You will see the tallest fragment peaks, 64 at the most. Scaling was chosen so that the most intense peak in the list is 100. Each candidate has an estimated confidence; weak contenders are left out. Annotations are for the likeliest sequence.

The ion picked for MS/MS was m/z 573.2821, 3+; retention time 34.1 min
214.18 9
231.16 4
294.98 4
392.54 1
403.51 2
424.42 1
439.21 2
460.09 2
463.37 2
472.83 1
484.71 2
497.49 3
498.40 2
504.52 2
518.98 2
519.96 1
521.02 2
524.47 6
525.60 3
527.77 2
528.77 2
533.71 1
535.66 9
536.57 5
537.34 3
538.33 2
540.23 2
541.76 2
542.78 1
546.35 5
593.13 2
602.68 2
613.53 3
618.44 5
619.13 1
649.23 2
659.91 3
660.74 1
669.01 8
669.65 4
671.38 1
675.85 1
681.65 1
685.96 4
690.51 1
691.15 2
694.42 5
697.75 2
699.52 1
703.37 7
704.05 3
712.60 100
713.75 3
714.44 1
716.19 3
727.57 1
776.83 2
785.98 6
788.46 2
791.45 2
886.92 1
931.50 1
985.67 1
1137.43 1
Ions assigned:
535.66 → y_4
618.44 → y_11^2
669.01 → y_12^2 +T
712.60 → y_13^2 +S
785.98 → y_14^2 +M(ox)
Suggested sequence: FM(ox)STSVGDRVSITC(pam)K - about even
Measured neutral mass: 1716.824 Da

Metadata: The sample derives from Mus musculus. Protease: trypsin. Instrument: LTQ Orbitrap Discovery, CID. Fragment m/z values are accurate only to about 0.5.